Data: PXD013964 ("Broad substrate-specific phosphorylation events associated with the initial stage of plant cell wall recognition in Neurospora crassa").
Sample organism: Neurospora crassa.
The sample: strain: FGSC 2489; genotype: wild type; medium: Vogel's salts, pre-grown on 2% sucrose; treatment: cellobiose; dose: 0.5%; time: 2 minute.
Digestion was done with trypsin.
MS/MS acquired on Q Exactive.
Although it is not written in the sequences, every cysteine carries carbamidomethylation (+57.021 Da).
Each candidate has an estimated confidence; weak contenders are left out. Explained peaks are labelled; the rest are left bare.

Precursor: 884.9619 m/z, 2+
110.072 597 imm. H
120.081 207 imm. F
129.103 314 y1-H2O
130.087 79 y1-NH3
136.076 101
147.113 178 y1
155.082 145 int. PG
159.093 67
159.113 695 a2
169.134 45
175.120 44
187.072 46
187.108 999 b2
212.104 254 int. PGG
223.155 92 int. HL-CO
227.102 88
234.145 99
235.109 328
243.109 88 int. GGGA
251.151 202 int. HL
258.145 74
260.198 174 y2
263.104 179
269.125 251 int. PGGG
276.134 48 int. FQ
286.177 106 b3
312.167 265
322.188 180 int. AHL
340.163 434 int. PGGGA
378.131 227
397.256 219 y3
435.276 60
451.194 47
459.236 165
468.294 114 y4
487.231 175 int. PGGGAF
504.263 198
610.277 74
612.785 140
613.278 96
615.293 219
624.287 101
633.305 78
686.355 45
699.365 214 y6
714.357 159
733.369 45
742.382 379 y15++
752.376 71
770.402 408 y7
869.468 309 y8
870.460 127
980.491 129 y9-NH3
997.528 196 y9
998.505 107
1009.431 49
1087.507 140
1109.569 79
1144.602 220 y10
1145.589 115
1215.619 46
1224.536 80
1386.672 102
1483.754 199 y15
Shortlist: {"SVVPGGGAFQVACAAHLK": "99%"}
Mods: only the fixed ones
Formula: C78H125N23O22S
Theoretical neutral mass: 1767.9090 Da
Bonds covered: 11 of 17
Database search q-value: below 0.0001
Protein: T-complex protein 1 subunit zeta (NCU09709, Q7S2R7)
Protein positions: 407-424
Protein's organism: Neurospora crassa
Neutral mass: 1767.909 Da
Residues whose order the peaks leave open: S1-V2, P4-A8, C13-A14